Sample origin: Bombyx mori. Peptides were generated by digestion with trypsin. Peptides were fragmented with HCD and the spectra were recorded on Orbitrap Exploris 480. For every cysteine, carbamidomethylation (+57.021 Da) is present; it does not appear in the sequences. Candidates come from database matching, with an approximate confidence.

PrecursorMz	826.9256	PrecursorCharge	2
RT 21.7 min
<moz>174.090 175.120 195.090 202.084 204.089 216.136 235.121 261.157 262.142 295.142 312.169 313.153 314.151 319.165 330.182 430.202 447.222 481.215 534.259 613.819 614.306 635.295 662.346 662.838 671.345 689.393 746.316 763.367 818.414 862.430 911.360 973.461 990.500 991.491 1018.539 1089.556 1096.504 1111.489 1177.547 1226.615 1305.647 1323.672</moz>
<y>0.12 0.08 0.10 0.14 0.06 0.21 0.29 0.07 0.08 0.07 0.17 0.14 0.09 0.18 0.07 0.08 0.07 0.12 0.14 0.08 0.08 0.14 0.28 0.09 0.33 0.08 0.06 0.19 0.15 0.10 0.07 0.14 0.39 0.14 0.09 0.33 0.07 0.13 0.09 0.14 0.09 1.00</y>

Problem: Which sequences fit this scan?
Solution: NSKPHVQVQTSQGDK (prob. 99%)

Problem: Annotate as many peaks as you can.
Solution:
- 174.090: a(2)
- 202.084: b(2)
- 216.136: internal-SK
- 235.121: internal-PH
- 262.142: y(2)
- 312.169: b(3)-H2O
- 313.153: b(3)-NH3
- 319.165: y(3)
- 330.182: b(3)
- 430.202: y(4)-NH3
- 447.222: y(4)
- 534.259: y(5)
- 613.819: y(11)^2+
- 635.295: y(6)
- 662.346: y(12)^2+
- 763.367: y(7)
- 818.414: prec-NH3^2+
- 862.430: y(8)
- 973.461: y(9)-NH3
- 990.500: y(9)
- 1018.539: b(9)
- 1089.556: y(10)
- 1226.615: y(11)
- 1305.647: y(12)-H2O
- 1323.672: y(12)

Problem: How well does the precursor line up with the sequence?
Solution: The error is +5.4 ppm relative to the theoretical m/z of 826.9212.

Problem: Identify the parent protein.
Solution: Delta-aminolevulinic acid dehydratase (692373, A0A8R2G9E3), residues 428 to 442; it is shared, with other genes numbering 2.